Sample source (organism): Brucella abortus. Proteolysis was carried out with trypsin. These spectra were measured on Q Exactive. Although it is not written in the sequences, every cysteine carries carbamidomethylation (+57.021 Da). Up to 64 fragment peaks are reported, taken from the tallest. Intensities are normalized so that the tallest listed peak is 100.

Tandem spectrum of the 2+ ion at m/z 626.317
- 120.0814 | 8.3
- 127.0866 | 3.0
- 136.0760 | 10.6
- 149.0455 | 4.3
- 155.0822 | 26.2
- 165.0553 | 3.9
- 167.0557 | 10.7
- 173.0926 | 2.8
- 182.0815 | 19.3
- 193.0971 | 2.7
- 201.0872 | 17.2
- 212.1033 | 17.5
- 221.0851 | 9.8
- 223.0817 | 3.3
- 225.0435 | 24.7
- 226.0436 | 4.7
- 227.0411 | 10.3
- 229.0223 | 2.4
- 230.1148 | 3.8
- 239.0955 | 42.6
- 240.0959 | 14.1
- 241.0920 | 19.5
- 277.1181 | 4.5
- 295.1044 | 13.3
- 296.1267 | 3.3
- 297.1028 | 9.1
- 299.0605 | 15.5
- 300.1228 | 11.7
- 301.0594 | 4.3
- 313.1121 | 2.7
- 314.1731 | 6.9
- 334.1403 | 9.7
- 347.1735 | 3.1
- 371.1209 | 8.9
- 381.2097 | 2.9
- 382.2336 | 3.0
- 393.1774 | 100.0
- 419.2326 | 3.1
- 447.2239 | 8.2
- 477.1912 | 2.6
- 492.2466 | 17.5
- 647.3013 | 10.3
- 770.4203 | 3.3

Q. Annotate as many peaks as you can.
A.
mz,ion
182.0815,y1+
296.1267,y3+
393.1774,y4+
492.2466,y5+
201.0872,b2+
314.1731,b3+
647.3013,b6+
173.0926,a2+
212.1033,int PGG
334.1403,int FEG
447.2239,int IFEG
120.0814,immonium F
136.0760,immonium Y

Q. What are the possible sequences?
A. AEIFEGIVPGGY
Confidence: 0.99
Not ruled out: n/a

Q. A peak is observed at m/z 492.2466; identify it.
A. m/z 492.2466 is assigned as y5+, that is, the last 5 residues (VPGGY), charge 1+.

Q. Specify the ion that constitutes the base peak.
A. That's y4+ at m/z 393.1774, in other words the last 4 residues (PGGY), charge 1+.